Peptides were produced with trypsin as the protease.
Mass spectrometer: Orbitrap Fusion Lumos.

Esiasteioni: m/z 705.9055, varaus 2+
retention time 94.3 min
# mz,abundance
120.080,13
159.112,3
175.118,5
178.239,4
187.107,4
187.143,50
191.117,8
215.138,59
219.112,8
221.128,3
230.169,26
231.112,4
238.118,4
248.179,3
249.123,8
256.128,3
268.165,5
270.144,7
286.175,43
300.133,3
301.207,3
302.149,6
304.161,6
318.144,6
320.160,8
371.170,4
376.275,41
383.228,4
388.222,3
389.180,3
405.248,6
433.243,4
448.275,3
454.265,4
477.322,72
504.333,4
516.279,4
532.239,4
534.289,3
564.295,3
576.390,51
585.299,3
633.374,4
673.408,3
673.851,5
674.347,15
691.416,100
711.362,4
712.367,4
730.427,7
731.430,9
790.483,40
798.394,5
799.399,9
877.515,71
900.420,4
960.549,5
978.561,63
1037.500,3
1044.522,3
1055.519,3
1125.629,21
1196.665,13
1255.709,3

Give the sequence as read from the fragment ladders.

At charge 2+, a precursor m/z of 705.9055 gives a neutral mass of 1409.796 Da.

The y series goes from the C-terminus, and its starting value is water plus a proton (19.018):
y1 376.275: +357.257 = K(+229.16)
y2 477.322: +101.047 = T
y3 576.390: +99.068 = V
y4 691.416: +115.026 = D
y5 790.483: +99.067 = V
y6 877.515: +87.032 = S
y7 978.561: +101.046 = T
y8 1125.629: +147.068 = F
y9 1196.665: +71.036 = A
Delta (MH+ - last y): 214.14 = a gap that fits L/I + T (order open)

b ions, from the N-terminus, starting at a proton (1.007):
b2 215.138: +214.131 = a gap that fits L/I + T (order open)
b3 286.175: +71.037 = A
b4 433.243: +147.068 = F
b5 534.289: +101.046 = T

The steps fix [214.131]AFTSVDVTK[+229.1629], where a mass stands for residues that they leave open.

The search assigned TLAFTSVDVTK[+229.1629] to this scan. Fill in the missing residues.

Gap 214.131 -> TL (214.132)
Calculated mass 1409.797 Da; observed 1409.796 Da.

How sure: secure, 99%
Annotated peaks:
m/z 120.080: immonium F
m/z 159.112: int. SV-CO
m/z 187.107: int. SV
m/z 187.143: a2
m/z 191.117: int. AF-CO
m/z 215.138: b2
m/z 219.112: int. AF
m/z 221.128: int. FT-CO
m/z 230.169: cleaved tag
m/z 231.112: int. FT-H2O
m/z 249.123: int. FT
m/z 268.165: b3-H2O
m/z 286.175: b3
m/z 302.149: int. AFT-H2O
m/z 320.160: int. AFT
m/z 376.275: y1
m/z 405.248: a4
m/z 433.243: b4
m/z 477.322: y2
m/z 516.279: b5-H2O
m/z 534.289: b5
m/z 576.390: y3
m/z 673.408: y4-H2O
m/z 691.416: y4
m/z 790.483: y5
m/z 877.515: y6
m/z 960.549: y7-H2O
m/z 978.561: y7
m/z 1125.629: y8
m/z 1196.665: y9